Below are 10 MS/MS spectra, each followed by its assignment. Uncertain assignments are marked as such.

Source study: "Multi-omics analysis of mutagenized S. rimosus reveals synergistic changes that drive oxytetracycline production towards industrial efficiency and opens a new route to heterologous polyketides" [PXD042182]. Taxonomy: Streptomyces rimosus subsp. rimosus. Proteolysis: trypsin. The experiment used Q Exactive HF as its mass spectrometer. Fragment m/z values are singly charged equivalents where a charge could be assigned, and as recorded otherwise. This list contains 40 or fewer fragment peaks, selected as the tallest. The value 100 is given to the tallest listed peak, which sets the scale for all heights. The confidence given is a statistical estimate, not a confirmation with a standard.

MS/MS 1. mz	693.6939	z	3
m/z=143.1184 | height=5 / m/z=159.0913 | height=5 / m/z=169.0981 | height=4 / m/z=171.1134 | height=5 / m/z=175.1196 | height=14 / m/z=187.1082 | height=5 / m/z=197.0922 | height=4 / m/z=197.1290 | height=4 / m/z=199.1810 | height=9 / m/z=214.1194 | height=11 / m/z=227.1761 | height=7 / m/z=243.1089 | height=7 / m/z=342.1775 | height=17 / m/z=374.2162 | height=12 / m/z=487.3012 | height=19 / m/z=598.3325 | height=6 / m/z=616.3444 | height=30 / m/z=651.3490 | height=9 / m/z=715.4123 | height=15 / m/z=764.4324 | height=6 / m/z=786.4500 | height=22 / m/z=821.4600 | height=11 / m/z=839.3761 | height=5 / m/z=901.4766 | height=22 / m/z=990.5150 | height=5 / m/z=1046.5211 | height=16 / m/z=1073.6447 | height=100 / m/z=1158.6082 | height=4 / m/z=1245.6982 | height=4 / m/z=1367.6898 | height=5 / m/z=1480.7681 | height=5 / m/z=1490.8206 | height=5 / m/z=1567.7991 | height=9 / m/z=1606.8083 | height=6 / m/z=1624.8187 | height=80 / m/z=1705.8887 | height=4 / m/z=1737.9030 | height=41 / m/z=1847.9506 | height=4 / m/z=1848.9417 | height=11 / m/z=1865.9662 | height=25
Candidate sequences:
1) VNQIGSLTETLDAVELAQR with a sodium ion in place of a proton (+21.982 Da); the site is not settled (highly likely, 90%)
Neutral mass: 2078.060 Da
Peak annotations: 143.1184 is IG-CO internal, 171.1134 is IG internal, 175.1196 is y1, 197.0922 is b2-NH3, 214.1194 is b2, 243.1089 is NQ internal, 342.1775 is b3, 374.2162 is y3, 487.3012 is y4, 598.3325 is y5-H2O, 616.3444 is y5, 715.4123 is y6, 786.4500 is y7, 901.4766 is y8, 990.5150 is y18++, 1367.6898 is y12, 1480.7681 is y13, 1567.7991 is y14, 1606.8083 is y15-H2O, 1624.8187 is y15, 1737.9030 is y16, 1847.9506 is y17-H2O, 1848.9417 is y17-NH3, 1865.9662 is y17

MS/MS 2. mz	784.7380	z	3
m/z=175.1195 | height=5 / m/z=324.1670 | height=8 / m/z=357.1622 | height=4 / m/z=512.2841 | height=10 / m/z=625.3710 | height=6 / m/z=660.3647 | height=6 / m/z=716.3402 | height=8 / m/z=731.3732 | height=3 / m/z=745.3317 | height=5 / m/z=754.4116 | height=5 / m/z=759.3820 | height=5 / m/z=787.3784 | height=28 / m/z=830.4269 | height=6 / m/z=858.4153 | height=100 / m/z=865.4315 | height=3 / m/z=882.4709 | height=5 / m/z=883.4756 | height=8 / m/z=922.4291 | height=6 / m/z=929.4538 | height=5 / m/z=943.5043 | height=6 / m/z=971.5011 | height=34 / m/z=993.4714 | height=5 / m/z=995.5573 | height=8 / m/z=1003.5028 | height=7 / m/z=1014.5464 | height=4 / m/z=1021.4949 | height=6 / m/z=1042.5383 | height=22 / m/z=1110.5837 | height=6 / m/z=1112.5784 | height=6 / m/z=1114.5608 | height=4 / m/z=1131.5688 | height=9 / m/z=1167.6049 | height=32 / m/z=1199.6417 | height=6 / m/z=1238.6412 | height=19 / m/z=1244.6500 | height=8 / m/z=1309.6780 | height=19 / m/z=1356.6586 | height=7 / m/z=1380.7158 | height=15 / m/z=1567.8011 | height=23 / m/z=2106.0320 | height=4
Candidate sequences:
1) MRDEALAAIAAAGDLQELHEVK as its M+1 isotope (almost certain, 99%)
Modifications: none | Molecular formula: C100H167N29O34S | Monoisotopic mass: 2350.1951 Da | Matched intensity: 75% | Neutral mass: 2351.192 Da (M+1 peak)
Peak annotations: 512.2841 is y4, 625.3710 is y5, 716.3402 is b6, 754.4116 is y6, 759.3820 is a7, 787.3784 is b7, 830.4269 is a8, 858.4153 is b8, 882.4709 is y7, 883.4756 is y7 isotope, 943.5043 is a9, 971.5011 is b9, 995.5573 is y8, 1014.5464 is a10, 1042.5383 is b10, 1110.5837 is y9, 1167.6049 is y10, 1238.6412 is y11, 1309.6780 is y12, 1356.6586 is b14, 1380.7158 is y13, 2106.0320 is b20

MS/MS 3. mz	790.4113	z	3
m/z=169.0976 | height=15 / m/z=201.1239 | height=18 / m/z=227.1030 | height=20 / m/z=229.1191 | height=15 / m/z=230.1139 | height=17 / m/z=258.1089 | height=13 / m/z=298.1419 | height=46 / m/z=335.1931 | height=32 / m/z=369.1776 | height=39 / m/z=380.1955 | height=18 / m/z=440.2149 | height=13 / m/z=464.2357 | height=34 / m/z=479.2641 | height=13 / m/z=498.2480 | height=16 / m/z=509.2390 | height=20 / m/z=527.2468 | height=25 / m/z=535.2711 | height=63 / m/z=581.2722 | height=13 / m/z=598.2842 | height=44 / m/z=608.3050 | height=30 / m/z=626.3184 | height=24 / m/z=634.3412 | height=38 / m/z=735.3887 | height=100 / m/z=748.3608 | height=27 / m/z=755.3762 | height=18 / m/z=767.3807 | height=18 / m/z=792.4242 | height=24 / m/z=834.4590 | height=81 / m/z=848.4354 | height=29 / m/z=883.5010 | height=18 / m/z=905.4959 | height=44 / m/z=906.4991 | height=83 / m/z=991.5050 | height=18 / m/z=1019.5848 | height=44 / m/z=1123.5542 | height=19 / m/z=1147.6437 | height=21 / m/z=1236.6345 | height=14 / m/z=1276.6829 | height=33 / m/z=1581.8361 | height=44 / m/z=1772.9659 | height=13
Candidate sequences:
1) SAAPEAAPAAGTVEQLAVTVAETSK (highly likely, 90%)
Modifications: none | Molecular formula: C101H169N27O38 | Monoisotopic mass: 2368.2122 Da | Matched intensity: 57% | Neutral mass: 2368.212 Da
Peak annotations: 169.0976 is AP internal, 201.1239 is TV internal, 227.1030 is PE internal, 229.1191 is VE internal, 230.1139 is b3, 258.1089 is EQ internal, 298.1419 is APE internal, 335.1931 is y3, 369.1776 is AAPE internal, 464.2357 is y4, 509.2390 is b6-H2O, 527.2468 is b6, 535.2711 is y5, 598.2842 is b7, 634.3412 is y6, 735.3887 is y7, 748.3608 is b9-H2O, 834.4590 is y8, 905.4959 is y9

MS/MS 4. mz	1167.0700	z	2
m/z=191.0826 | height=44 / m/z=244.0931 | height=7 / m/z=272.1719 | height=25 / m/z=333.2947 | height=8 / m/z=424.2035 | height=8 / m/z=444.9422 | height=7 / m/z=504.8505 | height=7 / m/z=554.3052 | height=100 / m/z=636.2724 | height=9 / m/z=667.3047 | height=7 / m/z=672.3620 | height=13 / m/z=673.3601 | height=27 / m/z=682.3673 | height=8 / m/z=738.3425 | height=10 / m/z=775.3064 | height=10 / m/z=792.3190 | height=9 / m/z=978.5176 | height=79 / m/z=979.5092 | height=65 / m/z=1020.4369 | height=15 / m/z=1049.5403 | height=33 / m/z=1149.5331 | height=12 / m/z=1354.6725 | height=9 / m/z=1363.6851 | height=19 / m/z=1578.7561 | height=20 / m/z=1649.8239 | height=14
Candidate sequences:
1) QAIEGGQASQGQQ[Deamidated]APQAQPGQPR (about even, 50%)
2) QAIEGGQASQGQ[Deamidated]QAPQAQPGQPR (about even, 40%)
Neutral mass: 2332.125 Da
Peak annotations under the best match: 244.0931 is EGG internal, 272.1719 is y2, 554.3052 is y5, 667.3047 is b7-NH3, 682.3673 is y6, 738.3425 is b8-NH3, 978.5176 is y9, 1049.5403 is y10, 1363.6851 is y13, 1578.7561 is y15, 1649.8239 is y16

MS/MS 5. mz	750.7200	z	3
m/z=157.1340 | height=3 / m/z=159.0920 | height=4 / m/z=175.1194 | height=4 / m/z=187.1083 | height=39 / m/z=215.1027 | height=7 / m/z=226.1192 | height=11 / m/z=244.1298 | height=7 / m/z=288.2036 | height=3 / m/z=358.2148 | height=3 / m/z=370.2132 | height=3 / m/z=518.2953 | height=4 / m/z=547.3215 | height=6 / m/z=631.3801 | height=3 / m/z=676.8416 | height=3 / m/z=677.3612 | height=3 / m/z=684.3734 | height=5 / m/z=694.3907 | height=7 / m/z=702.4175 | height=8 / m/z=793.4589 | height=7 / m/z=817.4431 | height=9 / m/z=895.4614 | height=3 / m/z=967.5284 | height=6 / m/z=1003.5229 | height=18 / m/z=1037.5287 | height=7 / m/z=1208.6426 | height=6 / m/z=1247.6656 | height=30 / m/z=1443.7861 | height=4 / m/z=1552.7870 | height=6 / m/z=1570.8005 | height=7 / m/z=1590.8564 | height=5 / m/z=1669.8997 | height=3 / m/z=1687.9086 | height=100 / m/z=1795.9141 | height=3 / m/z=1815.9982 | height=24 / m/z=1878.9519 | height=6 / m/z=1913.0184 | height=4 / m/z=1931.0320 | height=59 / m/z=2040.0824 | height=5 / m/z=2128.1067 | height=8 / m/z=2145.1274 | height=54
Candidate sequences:
1) HVGAALPSMPHIRMTVDM[Oxidation]LR as its M+2 isotope (less likely, 20%)
2) HVGAALPSMPHIRM[Oxidation]TVDMLR as its M+2 isotope (less likely, 15%)
Neutral mass: 2249.138 Da (M+2 peak)
Peak annotations under the best match: 175.1194 is y1, 288.2036 is y2, 684.3734 is b13++, 1037.5287 is y8, 1795.9141 is b17-H2O

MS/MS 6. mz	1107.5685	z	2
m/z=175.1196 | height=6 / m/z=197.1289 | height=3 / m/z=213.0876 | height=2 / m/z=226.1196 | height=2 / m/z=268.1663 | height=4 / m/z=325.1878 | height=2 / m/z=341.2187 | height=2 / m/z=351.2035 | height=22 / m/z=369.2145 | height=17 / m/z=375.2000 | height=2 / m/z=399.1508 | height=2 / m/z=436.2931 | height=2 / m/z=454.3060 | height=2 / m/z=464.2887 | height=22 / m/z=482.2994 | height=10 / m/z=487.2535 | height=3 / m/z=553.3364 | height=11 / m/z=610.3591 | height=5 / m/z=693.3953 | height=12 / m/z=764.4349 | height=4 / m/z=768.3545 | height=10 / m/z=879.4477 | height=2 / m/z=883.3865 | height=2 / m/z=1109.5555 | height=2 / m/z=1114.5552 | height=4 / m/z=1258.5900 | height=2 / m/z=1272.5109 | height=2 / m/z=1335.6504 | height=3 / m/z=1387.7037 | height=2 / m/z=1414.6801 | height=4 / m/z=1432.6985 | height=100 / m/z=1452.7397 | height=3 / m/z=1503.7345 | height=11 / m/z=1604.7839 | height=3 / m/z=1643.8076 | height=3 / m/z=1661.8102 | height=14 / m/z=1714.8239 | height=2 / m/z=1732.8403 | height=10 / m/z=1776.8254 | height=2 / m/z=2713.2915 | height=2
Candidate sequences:
1) [Delta:H(2)C(2)]-LGATIAGTAPPELLDTYEAER (highly likely, 85%)
Modifications: an acetaldehyde adduct on the N-terminus | Monoisotopic mass: 2213.1216 Da | Matched intensity: 90% | Neutral mass: 2213.122 Da
Peak annotations: 175.1196 is y1, 197.1289 is b2, 268.1663 is b3, 341.2187 is a4, 351.2035 is b4-H2O, 369.2145 is b4, 375.2000 is y3, 454.3060 is a5, 464.2887 is b5-H2O, 482.2994 is b5, 553.3364 is b6, 610.3591 is b7, 693.3953 is b8-H2O, 764.4349 is b9-H2O, 768.3545 is y6, 883.3865 is y7, 1109.5555 is y9, 1335.6504 is y11, 1414.6801 is y12-H2O, 1432.6985 is y12, 1503.7345 is y13, 1604.7839 is y14, 1643.8076 is y15-H2O, 1661.8102 is y15, 1714.8239 is y16-H2O, 1732.8403 is y16

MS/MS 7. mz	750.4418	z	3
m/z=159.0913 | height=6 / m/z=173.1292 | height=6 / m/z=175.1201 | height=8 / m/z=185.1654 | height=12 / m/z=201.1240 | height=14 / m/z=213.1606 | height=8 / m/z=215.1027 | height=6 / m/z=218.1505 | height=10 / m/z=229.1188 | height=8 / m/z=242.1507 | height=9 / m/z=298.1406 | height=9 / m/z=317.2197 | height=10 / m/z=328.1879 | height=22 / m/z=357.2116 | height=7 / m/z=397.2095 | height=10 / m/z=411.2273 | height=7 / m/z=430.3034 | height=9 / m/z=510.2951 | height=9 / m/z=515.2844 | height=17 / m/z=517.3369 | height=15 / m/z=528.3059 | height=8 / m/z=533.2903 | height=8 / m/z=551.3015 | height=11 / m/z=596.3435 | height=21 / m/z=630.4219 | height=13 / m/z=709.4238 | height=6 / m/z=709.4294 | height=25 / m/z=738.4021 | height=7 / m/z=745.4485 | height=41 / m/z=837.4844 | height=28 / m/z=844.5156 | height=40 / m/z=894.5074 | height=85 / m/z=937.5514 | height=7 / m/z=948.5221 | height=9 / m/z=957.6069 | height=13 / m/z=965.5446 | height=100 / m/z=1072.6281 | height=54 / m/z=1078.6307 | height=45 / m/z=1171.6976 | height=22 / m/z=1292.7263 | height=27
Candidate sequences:
1) [Delta:H(2)C(2)]-KVVGDALQGALVDLVDLSLVAK (more likely than not, 75%)
Neutral mass: 2248.304 Da
Peak annotations: 185.1654 is LV-CO internal, 201.1240 is y2-NH3, 213.1606 is LV internal, 215.1027 is VD internal, 218.1505 is y2, 229.1188 is DL internal, 242.1507 is LQ internal, 317.2197 is y3, 328.1879 is LVD internal, 430.3034 is y4, 517.3369 is y5, 528.3059 is y10-NH3++, 596.3435 is b6, 630.4219 is y6, 709.4238 is b7, 745.4485 is y7, 837.4844 is b8, 844.5156 is y8, 894.5074 is b9, 937.5514 is a10, 948.5221 is b10-NH3, 957.6069 is y9, 965.5446 is b10, 1072.6281 is y10, 1078.6307 is b11, 1171.6976 is y11, 1292.7263 is b13

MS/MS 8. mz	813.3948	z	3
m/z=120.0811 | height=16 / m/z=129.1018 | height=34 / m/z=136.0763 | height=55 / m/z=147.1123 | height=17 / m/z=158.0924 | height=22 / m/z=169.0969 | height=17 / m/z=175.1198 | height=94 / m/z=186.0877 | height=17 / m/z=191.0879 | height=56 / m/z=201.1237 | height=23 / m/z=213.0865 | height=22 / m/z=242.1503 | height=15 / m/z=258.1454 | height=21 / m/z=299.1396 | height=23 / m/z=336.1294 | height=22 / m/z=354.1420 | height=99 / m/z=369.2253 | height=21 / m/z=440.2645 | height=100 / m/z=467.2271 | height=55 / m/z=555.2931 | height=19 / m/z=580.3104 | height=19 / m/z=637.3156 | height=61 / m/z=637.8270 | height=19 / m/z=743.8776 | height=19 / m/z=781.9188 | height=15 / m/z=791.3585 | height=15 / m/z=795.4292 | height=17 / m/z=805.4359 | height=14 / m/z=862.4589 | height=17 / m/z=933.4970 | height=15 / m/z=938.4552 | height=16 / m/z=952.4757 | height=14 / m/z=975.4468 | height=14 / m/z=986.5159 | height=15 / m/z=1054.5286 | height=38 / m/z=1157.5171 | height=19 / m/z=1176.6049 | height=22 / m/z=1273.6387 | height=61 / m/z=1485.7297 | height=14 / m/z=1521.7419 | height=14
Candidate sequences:
1) TDHLLSGVEPDPAGDAGHLDAPPR as its M+1 isotope (almost certain, 99%)
Modifications: none | Molecular formula: C104H161N31O37 | Monoisotopic mass: 2436.1670 Da | Matched intensity: 61% | Neutral mass: 2437.163 Da (M+1 peak)
Peak annotations: 158.0924 is y1-NH3, 169.0969 is PA internal, 175.1198 is y1, 201.1237 is LS internal, 213.0865 is PD internal, 258.1454 is LSG internal, 336.1294 is b3-H2O, 354.1420 is b3, 369.2253 is y3, 440.2645 is y4, 467.2271 is b4, 555.2931 is y5, 580.3104 is b5, 637.3156 is y13++, 805.4359 is y7, 862.4589 is y8, 933.4970 is y9, 952.4757 is b9, 1273.6387 is y13, 1485.7297 is y15

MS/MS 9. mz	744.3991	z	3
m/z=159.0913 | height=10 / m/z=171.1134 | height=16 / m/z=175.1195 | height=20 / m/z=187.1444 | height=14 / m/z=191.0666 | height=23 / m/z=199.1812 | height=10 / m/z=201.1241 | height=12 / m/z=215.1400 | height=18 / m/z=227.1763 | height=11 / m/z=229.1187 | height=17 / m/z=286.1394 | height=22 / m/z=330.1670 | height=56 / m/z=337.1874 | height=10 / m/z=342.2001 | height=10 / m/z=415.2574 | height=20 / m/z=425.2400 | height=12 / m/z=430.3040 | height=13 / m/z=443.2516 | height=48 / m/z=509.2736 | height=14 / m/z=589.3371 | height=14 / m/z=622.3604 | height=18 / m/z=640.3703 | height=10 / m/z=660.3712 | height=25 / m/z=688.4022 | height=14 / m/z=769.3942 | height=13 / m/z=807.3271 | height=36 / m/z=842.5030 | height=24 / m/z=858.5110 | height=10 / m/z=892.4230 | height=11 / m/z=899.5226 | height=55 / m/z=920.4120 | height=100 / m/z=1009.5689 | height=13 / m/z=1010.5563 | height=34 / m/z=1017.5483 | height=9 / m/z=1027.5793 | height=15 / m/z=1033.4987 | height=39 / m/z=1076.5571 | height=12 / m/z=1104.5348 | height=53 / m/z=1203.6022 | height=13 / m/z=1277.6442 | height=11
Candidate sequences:
1) DDRDAYALLAVQGPESVGILK as its M+1 isotope (highly likely, 90%)
Modifications: none | Molecular formula: C98H160N26O33 | Monoisotopic mass: 2229.1641 Da | Matched intensity: 52% | Neutral mass: 2230.175 Da (M+1 peak)
Peak annotations: 171.1134 is AV internal, 187.1444 is y3++, 199.1812 is LL-CO internal, 227.1763 is LL internal, 430.3040 is y4, 807.3271 is b7, 842.5030 is y8, 892.4230 is b17-NH3++, 899.5226 is y9, 920.4120 is b8, 1009.5689 is y10-H2O, 1010.5563 is y10-NH3, 1027.5793 is y10, 1033.4987 is b9, 1104.5348 is b10, 1203.6022 is b11

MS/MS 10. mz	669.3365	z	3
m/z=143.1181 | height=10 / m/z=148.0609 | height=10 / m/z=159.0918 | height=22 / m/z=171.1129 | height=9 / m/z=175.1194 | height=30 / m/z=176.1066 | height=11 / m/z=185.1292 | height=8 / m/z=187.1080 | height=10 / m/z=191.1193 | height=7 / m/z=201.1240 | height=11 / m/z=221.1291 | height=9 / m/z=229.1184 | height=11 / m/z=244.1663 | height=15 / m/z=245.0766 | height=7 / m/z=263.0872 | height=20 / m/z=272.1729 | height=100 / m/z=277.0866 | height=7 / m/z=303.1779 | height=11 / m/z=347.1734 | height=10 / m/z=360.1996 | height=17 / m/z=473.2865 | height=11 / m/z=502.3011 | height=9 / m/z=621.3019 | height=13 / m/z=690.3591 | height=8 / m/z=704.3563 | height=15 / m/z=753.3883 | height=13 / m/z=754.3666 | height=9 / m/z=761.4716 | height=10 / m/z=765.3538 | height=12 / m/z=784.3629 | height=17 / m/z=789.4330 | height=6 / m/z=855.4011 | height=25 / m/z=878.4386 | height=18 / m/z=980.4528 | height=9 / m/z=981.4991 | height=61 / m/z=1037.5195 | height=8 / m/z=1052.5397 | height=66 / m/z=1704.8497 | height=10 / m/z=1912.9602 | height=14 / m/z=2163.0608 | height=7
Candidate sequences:
1) AGLRPEELDAVAYSFDPR (highly likely, 90%)
Modifications: none | Molecular formula: C89H136N24O29 | Monoisotopic mass: 2004.9905 Da | Matched intensity: 55% | Neutral mass: 2004.988 Da
Peak annotations: 143.1181 is GL-CO internal, 171.1129 is GL internal, 175.1194 is y1, 191.1193 is b4-NH3++, 201.1240 is LD-CO internal, 229.1184 is LD internal, 272.1729 is y2, 621.3019 is y5, 753.3883 is b7, 784.3629 is y6, 855.4011 is y7, 981.4991 is b9, 1052.5397 is b10